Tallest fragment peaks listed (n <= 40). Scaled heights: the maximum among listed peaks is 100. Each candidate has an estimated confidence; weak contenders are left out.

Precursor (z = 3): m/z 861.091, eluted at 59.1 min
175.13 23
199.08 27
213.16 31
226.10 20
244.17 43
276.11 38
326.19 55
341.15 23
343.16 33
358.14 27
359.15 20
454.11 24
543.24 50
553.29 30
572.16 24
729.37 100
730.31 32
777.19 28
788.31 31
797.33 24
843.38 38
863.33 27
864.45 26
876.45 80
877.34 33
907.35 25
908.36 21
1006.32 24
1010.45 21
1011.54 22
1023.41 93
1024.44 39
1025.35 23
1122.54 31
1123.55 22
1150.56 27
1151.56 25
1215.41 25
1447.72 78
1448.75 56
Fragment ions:
175.13	y1+
276.11	a2+
343.16	y3+
454.11	b7++
543.24	y5+
729.37	y7+
777.19	b6-NH3+
788.31	y14++
876.45	y8+
877.34	y8+ M+1
907.35	b7+
1006.32	b8+
1023.41	y9+
1024.44	y9+ M+1
1122.54	y10+
1123.55	y10+ M+1
1447.72	y13+
1448.75	y13+ M+1
Peptide candidates:
  C[Propionamide]EDC[Carbamidomethyl]QSLVKPDIVFFGESLPAR: 35%
  none of these: 65%

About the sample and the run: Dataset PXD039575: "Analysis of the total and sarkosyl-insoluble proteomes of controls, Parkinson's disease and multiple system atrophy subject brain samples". Sample from Homo sapiens. Sample conditions: material: post-mortem brain tissue. Proteolytic enzyme: trypsin. Note that the data were acquired on Orbitrap Fusion Lumos with HCD fragmentation. The fragment scans are low resolution (about ±0.5 m/z).